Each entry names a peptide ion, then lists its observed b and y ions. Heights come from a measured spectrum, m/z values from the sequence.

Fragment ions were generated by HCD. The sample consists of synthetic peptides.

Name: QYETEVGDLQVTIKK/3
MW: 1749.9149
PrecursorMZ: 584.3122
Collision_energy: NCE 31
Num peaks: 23
147.113 51 y1
275.208 45 y2
292.129 10 b2
358.737 7 y6^2
388.292 23 y3
415.279 57 y7^2
421.172 9 b3
472.792 11 y8^2
489.340 77 y4
501.303 88 y9^2
550.837 91 y10^2
588.408 97 y5
615.359 42 y11^2
651.262 16 b5
665.882 98 y12^2
716.466 73 y6
730.404 33 y13^2
811.935 9 y14^2
829.551 31 y7
922.379 6 b8
944.578 23 y8
1001.599 100 y9
1100.667 42 y10

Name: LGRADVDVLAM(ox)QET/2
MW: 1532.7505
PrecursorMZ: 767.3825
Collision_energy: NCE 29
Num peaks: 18
120.066 11 y1
249.108 5 y2
377.167 14 y3
413.725 8 b8^2
470.267 15 b9^2
505.785 27 b10^2
513.278 17 b5
524.202 18 y4
579.303 16 b11^2
612.346 8 b6
643.332 8 b12^2
707.853 18 b13^2
727.373 62 b7
826.442 96 b8
939.526 100 b9
1010.563 89 b10
1157.598 43 b11
1285.657 14 b12

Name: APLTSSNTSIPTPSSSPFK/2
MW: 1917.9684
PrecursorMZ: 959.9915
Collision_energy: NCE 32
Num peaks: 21
147.113 10 y1
169.097 18 b2
282.181 9 b3
294.181 10 y2
383.229 8 b4
391.234 22 y3
470.261 9 b5
478.266 5 y4
565.298 4 y5
749.383 41 y7
772.384 4 b8
850.430 4 y8
947.483 100 y9
972.500 6 b10
1060.567 6 y10
1147.599 14 y11
1248.647 9 y12
1362.690 6 y13
1449.722 10 y14
1536.754 15 y15
1637.802 8 y16

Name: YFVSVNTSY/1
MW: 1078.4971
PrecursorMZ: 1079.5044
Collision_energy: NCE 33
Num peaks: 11
182.081 4 y1
269.113 8 y2
311.139 100 b2
370.161 4 y3
410.207 21 b3
484.204 2 y4
497.239 17 b4
583.272 1 y5
596.308 2 b5
710.351 1 b6
811.398 1 b7

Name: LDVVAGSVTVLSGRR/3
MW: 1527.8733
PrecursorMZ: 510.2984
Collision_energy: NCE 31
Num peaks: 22
175.119 4 y1
229.118 20 b2
294.682 1 y5^2
328.187 13 b3
344.217 1 y6^2
388.242 1 y3
394.741 1 y7^2
427.255 1 b4
444.275 2 y8^2
475.274 2 y4
487.791 4 y9^2
498.292 1 b5
516.301 35 y10^2
551.820 100 y11^2
588.358 2 y5
601.354 87 y12^2
650.888 59 y13^2
687.426 1 y6
708.402 41 y14^2
788.474 2 y7
1031.596 1 y10
1102.633 1 y11

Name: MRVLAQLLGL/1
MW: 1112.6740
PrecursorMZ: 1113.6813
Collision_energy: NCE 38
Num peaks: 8
288.149 100 b2
387.217 28 b3
543.350 42 y5
571.338 59 b5
699.397 76 b6
812.481 32 b7
925.565 29 b8
982.587 26 b9

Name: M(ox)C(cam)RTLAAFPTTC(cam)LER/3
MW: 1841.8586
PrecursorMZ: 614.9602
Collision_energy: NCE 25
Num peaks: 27
175.119 4 y1
283.115 1 b4^2
304.162 1 y2
339.657 3 b5^2
375.175 19 b6^2
410.694 29 b7^2
417.246 2 y3
438.716 88 y7^2
464.174 1 b3
484.228 14 b8^2
512.250 16 y8^2
532.754 2 b9^2
565.222 1 b4
577.276 6 y4
583.278 1 b10^2
583.287 1 y10^2
678.324 15 y5
749.343 11 b6
779.372 18 y6
820.380 65 b7
848.419 1 y14^2
876.424 100 y7
967.449 46 b8
1023.493 5 y8
1094.530 2 y9
1165.549 1 b10
1165.567 1 y10